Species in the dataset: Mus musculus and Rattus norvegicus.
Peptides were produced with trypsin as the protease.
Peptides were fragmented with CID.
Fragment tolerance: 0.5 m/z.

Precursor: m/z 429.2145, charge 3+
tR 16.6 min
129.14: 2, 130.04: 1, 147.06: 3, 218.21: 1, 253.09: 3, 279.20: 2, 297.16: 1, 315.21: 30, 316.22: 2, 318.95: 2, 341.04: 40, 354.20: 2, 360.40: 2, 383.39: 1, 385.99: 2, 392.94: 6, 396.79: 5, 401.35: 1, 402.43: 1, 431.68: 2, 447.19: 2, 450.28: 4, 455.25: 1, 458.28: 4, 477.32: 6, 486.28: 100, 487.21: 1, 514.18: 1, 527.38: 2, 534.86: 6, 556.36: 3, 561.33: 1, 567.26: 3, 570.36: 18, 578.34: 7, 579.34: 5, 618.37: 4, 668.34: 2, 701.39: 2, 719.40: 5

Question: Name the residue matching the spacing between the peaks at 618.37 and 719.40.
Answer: They sit 101.03 apart, and that matches threonine (T) (residue mass 101.05).

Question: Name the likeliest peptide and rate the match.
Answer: RTSLC[Carbamidomethyl]THDPAK - 99%

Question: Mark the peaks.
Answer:
ion	m/z
b(8) 2+	486.28
y(3)	315.21
b(10) 2+	570.36
b(9) 2+	534.86
b(8)-H2O 2+	477.32
b(6)	719.40
b(4)	458.28
b(5)	618.37
y(5)	567.26
y(1)	147.06
y(10)-H2O 2+	556.36
y(6)	668.34

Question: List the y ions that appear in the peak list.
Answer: y1, y3, y5 and y6.

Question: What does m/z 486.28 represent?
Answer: The signal at m/z 486.28 corresponds to b(8) 2+, namely the first 8 residues (RTSLCTHD), charge 2+.